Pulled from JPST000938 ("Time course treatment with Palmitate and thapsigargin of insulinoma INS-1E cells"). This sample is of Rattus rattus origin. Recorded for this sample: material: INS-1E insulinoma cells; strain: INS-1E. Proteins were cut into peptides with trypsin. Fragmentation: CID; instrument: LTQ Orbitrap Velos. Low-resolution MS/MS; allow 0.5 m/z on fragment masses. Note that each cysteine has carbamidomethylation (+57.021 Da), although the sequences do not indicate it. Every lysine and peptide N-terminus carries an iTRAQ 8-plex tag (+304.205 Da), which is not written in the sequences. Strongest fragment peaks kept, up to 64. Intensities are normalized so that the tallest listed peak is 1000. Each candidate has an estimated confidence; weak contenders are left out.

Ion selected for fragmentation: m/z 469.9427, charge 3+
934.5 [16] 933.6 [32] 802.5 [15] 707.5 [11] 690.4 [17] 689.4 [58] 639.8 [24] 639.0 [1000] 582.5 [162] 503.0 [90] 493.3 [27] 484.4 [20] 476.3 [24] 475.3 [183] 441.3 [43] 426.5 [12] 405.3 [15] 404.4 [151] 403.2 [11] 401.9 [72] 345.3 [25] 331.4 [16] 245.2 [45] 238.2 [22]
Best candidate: VAPEEHPVLL
Est. probability: 99%
Close rivals: n/a
Mods: only the fixed ones | Molecular formula: C58[13C]7H106N15[15N]O18 | Calculated mass: 1406.8076 Da | Explained intensity: 91% | Neutral mass: 1406.806 Da | Cleavage: one end was not made by the enzyme | Residues the ladder does not order: P3-E4, E5-H6, P7-V8
Ions assigned:
- 238.2: b2^2
- 245.2: y2
- 345.3: y6-H2O^2
- 404.4: b1
- 405.3: b1 13C
- 441.3: y4
- 475.3: b2
- 476.3: b2 13C
- 503.0: y9^2
- 582.5: b8^2
- 639.0: b9^2
- 689.4: y6-H2O
- 690.4: y6-H2O 13C
- 707.5: y6
- 933.6: y8
- 934.5: y8 13C